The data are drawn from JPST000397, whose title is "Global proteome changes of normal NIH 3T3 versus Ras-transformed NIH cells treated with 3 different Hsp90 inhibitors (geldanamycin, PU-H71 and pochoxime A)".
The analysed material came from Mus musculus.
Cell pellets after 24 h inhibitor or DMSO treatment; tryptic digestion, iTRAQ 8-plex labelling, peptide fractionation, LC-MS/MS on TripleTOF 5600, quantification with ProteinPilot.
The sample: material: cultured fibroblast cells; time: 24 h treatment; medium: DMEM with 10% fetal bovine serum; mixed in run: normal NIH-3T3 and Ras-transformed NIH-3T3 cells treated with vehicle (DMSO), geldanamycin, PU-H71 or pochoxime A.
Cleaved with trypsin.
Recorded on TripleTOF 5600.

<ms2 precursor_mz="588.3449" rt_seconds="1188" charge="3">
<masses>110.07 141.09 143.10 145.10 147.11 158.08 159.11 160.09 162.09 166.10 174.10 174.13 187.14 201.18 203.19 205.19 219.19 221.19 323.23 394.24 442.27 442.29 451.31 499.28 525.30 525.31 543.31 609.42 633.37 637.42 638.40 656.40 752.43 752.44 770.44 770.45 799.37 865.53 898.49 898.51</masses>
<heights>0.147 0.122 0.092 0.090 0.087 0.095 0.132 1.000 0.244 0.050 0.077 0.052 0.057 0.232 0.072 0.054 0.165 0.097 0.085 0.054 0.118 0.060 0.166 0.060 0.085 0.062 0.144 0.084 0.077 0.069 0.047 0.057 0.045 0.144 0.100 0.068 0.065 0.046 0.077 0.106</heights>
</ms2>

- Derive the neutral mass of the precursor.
  Multiplying (m/z − 1.00728) by 3 gives a neutral mass of 1762.013 Da.

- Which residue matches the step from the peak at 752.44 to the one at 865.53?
  The step is 113.09; leucine or isoleucine (L/I) has residue mass 113.08 and matches it.

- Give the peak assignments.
  y1 +K(itraq8)	451.31
y3 +SV	637.42
y4 +D	752.44
y5 +I	865.53
b1 +(itraq8)-H	442.27
b2 +T	543.31
b3 +L	656.40
b4 +N	770.45
b5 +Q	898.51
b2-H2O	525.31
b3-H2O	638.40
b4-H2O	752.43
imm(H)	110.07

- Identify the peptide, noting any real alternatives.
  (itraq8)-HTLNQIDSVK(itraq8) - very high

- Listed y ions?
  y1, y3, y4 and y5.

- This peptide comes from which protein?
  Alpha-2-HS-glycoprotein (AHSG, P12763, Bos taurus), residues 58 to 67.

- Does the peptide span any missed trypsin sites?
  None.